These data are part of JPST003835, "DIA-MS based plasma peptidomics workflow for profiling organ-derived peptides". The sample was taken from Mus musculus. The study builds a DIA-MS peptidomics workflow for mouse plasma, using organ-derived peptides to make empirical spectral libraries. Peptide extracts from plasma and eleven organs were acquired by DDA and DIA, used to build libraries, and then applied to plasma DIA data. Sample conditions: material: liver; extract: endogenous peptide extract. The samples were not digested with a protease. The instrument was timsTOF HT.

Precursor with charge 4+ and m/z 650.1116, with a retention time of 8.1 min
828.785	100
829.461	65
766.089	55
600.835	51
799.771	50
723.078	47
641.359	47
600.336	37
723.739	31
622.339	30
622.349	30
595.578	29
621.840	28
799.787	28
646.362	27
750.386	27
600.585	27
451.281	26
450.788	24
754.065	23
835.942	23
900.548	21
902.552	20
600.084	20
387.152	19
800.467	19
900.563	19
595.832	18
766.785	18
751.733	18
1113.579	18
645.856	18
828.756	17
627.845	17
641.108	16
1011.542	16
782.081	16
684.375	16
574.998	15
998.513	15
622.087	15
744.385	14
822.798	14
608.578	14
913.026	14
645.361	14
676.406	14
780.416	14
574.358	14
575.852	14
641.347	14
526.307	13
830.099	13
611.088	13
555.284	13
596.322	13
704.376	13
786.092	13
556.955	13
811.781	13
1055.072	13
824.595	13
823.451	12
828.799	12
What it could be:
1) LSTESEKSAKEKELHPKTQSVLK, probability 90%
Modified residues: none
Formula: C112H193N31O39
Precursor error: +3.9 ppm
Explained intensity: 39%
Bond coverage: 7 of 22
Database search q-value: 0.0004
Organism: Mus musculus
Neutral mass: 2596.417 Da
Order not fixed by the main ion series: S5-E13, L14-H15, P16-T18, Q19-K23
Explained peaks: 574.358 -> y5 | 900.548 -> y8 | 575.852 -> y10(2+) | 723.078 -> y19(3+) | 766.089 -> y20(3+) | 799.771 -> y21(3+) | 600.084 -> y21(4+) | 828.785 -> y22(3+) | 621.840 -> y22(4+) | 645.856 -> precursor-NH3(4+) | 641.359 -> internal-PKTQSV | 600.336 -> y21(4+) 13C | 600.585 -> y21(4+) 13C2 | 600.835 -> y21(4+) 13C3 | 622.087 -> y22(4+) 13C | 622.339 -> y22(4+) 13C2